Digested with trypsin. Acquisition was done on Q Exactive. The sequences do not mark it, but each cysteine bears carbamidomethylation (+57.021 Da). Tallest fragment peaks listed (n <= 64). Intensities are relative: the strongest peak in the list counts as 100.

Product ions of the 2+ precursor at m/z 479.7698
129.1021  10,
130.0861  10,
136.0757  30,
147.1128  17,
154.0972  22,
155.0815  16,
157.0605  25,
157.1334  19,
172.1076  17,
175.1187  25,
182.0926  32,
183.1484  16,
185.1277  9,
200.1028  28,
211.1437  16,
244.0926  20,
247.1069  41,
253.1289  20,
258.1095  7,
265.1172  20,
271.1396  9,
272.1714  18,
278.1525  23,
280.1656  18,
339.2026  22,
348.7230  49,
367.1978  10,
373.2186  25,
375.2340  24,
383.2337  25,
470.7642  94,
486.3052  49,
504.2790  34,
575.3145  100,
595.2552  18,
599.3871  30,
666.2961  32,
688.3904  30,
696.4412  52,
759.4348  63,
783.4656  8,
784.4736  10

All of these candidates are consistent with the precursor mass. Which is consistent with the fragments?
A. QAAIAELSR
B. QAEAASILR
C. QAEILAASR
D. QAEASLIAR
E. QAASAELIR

Choice A (QAAIAELSR). Number of matched b and y ions: 7 for A, 3 for B, 3 for C, 3 for D and 5 for E.

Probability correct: 0.99
Matched peaks:
| m/z | ion |
|---|---|
| 157.1334 | int. AI-CO |
| 172.1076 | a2 |
| 175.1187 | y1 |
| 182.0926 | b2-H2O |
| 185.1277 | int. AI |
| 200.1028 | b2 |
| 253.1289 | b3-H2O |
| 271.1396 | b3 |
| 367.1978 | b4-NH3 |
| 375.2340 | y3 |
| 470.7642 | prec-H2O 2+ |
| 504.2790 | y4 |
| 575.3145 | y5 |
| 759.4348 | y7 |